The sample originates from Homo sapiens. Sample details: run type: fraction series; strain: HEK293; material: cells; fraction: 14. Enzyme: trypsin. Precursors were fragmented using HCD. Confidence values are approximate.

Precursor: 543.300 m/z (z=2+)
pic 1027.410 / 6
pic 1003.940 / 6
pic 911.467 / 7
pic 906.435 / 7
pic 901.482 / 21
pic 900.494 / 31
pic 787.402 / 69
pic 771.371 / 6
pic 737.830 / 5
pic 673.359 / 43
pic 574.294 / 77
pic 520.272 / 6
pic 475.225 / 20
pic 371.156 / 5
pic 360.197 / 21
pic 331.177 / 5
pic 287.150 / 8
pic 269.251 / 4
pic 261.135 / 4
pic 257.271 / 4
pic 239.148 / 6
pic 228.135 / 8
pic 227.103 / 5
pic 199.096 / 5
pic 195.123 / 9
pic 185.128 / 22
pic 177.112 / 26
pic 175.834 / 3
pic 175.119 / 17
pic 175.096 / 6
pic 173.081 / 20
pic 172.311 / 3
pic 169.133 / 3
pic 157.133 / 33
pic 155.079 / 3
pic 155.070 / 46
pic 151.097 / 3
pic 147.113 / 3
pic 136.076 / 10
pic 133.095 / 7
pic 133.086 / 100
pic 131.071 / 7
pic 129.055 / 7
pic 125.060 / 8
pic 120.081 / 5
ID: ALLN(deam)VVDNAR (low); or ALLNVVDNAR at M+1 (low)
The extra dalton could be deamidation or an isotope peak.
Source protein: 5'-3' exonuclease PLD3 (PLD3, Q8IV08)
Residues: 310-319
Measured neutral mass: 1084.585 Da
What each peak is, assuming the first:
pic 1027.410 / 6 "?"
pic 1003.940 / 6 "?"
pic 911.467 / 7 "?"
pic 906.435 / 7 "?"
pic 901.482 / 21 "y8"
pic 900.494 / 31 "?"
pic 787.402 / 69 "?"
pic 771.371 / 6 "y7-NH3"
pic 737.830 / 5 "?"
pic 673.359 / 43 "y6"
pic 574.294 / 77 "y5"
pic 520.272 / 6 "?"
pic 475.225 / 20 "y4"
pic 371.156 / 5 "?"
pic 360.197 / 21 "y3"
pic 331.177 / 5 "?"
pic 287.150 / 8 "?"
pic 269.251 / 4 "?"
pic 261.135 / 4 "?"
pic 257.271 / 4 "?"
pic 239.148 / 6 "?"
pic 228.135 / 8 "?"
pic 227.103 / 5 "?"
pic 199.096 / 5 "?"
pic 195.123 / 9 "?"
pic 185.128 / 22 "b2"
pic 177.112 / 26 "?"
pic 175.834 / 3 "?"
pic 175.119 / 17 "y1"
pic 175.096 / 6 "?"
pic 173.081 / 20 "?"
pic 172.311 / 3 "?"
pic 169.133 / 3 "?"
pic 157.133 / 33 "a2"
pic 155.079 / 3 "?"
pic 155.070 / 46 "?"
pic 151.097 / 3 "?"
pic 147.113 / 3 "?"
pic 136.076 / 10 "?"
pic 133.095 / 7 "?"
pic 133.086 / 100 "?"
pic 131.071 / 7 "?"
pic 129.055 / 7 "?"
pic 125.060 / 8 "?"
pic 120.081 / 5 "?"